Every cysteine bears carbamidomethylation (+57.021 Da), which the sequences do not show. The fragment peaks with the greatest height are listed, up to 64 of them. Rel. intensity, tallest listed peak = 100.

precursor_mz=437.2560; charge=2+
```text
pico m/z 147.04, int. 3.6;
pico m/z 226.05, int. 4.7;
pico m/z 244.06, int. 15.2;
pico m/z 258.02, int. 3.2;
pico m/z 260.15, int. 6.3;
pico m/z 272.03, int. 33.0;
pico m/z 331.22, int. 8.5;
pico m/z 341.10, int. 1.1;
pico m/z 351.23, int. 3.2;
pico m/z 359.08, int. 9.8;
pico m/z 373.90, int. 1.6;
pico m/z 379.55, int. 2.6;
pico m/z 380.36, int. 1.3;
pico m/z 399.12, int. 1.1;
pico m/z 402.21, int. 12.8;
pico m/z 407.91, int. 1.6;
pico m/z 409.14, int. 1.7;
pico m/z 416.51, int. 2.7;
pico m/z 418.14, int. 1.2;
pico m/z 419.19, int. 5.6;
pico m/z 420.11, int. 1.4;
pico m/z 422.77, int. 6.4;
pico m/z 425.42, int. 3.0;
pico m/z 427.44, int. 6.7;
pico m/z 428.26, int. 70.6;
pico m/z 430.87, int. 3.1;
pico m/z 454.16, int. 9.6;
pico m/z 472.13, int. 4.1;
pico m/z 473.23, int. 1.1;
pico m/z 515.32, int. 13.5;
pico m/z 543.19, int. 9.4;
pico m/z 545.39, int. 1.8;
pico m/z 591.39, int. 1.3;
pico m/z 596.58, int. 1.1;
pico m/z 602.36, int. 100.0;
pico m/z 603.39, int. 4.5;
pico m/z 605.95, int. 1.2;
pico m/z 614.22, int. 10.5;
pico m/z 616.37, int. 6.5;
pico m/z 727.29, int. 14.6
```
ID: EKTLTGPK - high
Calculated mass: 872.4967 Da
Error: +0.8 ppm
Share of listed intensity explained: 45%
Bond coverage: 5 of 7
Protein match: Centrosomal protein of 120 kDa (CEP120, Q8N960)
Protein positions: 372-379
Neutral mass: 872.497 Da
Labelled peaks:
y(1) 147.04
y(2) 244.06
y(4) 402.21
y(5) 515.32
y(6) 616.37
b(2) 258.02
b(3) 359.08
b(4) 472.13
b(7) 727.29
y(2)-H2O 226.05
b(4)-H2O 454.16
a(3) 331.22
precursor-H2O^2+ 428.26
b(4) isotope 473.23

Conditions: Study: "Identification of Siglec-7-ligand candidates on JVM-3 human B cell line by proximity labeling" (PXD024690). Source organism: Homo sapiens. Siglec-7-Fc/anti-FLAG-HRP proximity biotin-tyramide labeling of JVM-3 cells; streptavidin pull-down, short SDS-PAGE, in-gel trypsin digestion; LC-MS/MS on Orbitrap Elite. Protease: trypsin. Instrument = LTQ Orbitrap Elite; fragmentation = CID. The fragment scans are low resolution (about ±0.5 m/z).